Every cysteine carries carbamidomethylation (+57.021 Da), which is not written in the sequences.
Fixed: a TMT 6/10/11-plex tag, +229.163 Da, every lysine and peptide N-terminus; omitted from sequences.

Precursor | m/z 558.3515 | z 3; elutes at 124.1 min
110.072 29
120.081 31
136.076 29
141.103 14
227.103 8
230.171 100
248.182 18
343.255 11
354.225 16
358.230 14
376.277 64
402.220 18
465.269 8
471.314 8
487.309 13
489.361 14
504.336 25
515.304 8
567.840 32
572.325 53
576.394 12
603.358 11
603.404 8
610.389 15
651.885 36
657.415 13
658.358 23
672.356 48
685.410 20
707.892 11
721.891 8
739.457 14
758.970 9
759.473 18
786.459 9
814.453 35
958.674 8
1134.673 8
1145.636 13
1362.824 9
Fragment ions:
ion	m/z
intact tag	230.171
y1	376.277
immonium Y	136.076
b4-NH3^2+	354.225
b3-NH3	610.389
y2	489.361
b1	358.230
y4	739.457
y3	576.394
b2	471.314
Putative IDs:
  QIRPPIYSLK	99%
Molecular formula: C73[13C]8H135N17[15N]2O18
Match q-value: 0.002

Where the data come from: The sample was sourced from Saccharomyces cerevisiae. The sample: strain: BY4743 (diploid); material: isolated nuclei. Proteins were subjected to digestion with trypsin. The mass spectrometer used for acquisition was Q Exactive.